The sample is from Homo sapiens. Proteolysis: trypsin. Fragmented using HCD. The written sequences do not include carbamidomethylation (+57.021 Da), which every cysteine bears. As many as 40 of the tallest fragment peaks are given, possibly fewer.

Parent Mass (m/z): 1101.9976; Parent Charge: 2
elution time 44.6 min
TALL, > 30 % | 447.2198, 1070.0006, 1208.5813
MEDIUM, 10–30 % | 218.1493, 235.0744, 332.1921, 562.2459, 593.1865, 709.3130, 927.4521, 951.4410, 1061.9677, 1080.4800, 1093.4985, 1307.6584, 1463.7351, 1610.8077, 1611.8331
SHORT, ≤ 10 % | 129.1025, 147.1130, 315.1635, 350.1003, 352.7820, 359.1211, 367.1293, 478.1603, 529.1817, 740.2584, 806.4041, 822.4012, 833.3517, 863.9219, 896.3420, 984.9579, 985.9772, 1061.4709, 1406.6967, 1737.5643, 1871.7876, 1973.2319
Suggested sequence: SM(+15.99)DQDFGVVKEEIFDDNAK
Chance of being right: 0.99
Modified residues: oxidation on M2
Chemical formula: C94H143N23O36S
Theoretical neutral mass: 2201.9787 Da
Bond coverage: 17 of 18
Measured neutral mass: 2201.981 Da
Annotation: y1-H2O+ at 129.10; y1+ at 147.11; y2+ at 218.15; b2+ at 235.07; y3-NH3+ at 315.16; y3+ at 332.19; b3+ at 350.10; internal-DQD at 359.12; y4+ at 447.22; b4+ at 478.16; y5+ at 562.25; b5+ at 593.19; y6+ at 709.31; b6+ at 740.26; y7+ at 822.40; b8+ at 896.34; y16++ at 927.45; y8+ at 951.44; y17++ at 984.96; precursor-CH4SO++ at 1070.00; y9+ at 1080.48; precursor-NH3++ at 1093.50; y10+ at 1208.58; y11+ at 1307.66; y12+ at 1406.70; y13+ at 1463.74; y14+ at 1610.81; b16+ at 1871.79